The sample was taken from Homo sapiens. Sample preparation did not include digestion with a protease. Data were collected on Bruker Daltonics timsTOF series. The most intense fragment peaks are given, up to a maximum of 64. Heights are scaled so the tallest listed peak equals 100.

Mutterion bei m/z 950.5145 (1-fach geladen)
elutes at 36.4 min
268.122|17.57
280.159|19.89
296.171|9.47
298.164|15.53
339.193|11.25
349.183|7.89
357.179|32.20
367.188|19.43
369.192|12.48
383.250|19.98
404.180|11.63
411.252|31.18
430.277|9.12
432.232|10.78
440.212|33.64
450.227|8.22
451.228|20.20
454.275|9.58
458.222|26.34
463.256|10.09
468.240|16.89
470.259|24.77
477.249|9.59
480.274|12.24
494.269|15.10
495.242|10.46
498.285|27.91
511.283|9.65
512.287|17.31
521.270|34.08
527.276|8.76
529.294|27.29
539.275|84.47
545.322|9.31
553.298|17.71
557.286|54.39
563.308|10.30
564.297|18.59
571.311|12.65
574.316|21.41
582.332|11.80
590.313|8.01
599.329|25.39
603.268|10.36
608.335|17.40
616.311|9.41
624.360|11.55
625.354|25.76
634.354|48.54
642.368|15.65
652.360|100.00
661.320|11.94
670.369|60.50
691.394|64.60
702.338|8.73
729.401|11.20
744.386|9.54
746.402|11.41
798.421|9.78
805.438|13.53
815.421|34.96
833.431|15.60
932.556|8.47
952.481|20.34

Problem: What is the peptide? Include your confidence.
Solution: ATSPTVLYV
Chance of being right: 98%

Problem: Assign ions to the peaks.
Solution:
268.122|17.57 ?
280.159|19.89 ?
296.171|9.47 ?
298.164|15.53 ?
339.193|11.25 ?
349.183|7.89 ?
357.179|32.20 ?
367.188|19.43 ?
369.192|12.48 ?
383.250|19.98 ?
404.180|11.63 ?
411.252|31.18 int. PTVL
430.277|9.12 ?
432.232|10.78 ?
440.212|33.64 b(5)-H2O
450.227|8.22 ?
451.228|20.20 ?
454.275|9.58 ?
458.222|26.34 b(5)
463.256|10.09 ?
468.240|16.89 ?
470.259|24.77 ?
477.249|9.59 ?
480.274|12.24 ?
494.269|15.10 ?
495.242|10.46 ?
498.285|27.91 ?
511.283|9.65 ?
512.287|17.31 ?
521.270|34.08 ?
527.276|8.76 ?
529.294|27.29 a(6)
539.275|84.47 b(6)-H2O
545.322|9.31 ?
553.298|17.71 ?
557.286|54.39 b(6)
563.308|10.30 ?
564.297|18.59 ?
571.311|12.65 ?
574.316|21.41 int. PTVLY
582.332|11.80 ?
590.313|8.01 ?
599.329|25.39 ?
603.268|10.36 ?
608.335|17.40 ?
616.311|9.41 ?
624.360|11.55 ?
625.354|25.76 ?
634.354|48.54 ?
642.368|15.65 a(7)
652.360|100.00 b(7)-H2O
661.320|11.94 ?
670.369|60.50 b(7)
691.394|64.60 y(6)
702.338|8.73 ?
729.401|11.20 ?
744.386|9.54 ?
746.402|11.41 ?
798.421|9.78 ?
805.438|13.53 a(8)
815.421|34.96 b(8)-H2O
833.431|15.60 b(8)
932.556|8.47 ?
952.481|20.34 ?

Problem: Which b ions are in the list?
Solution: b5, b6, b7 and b8.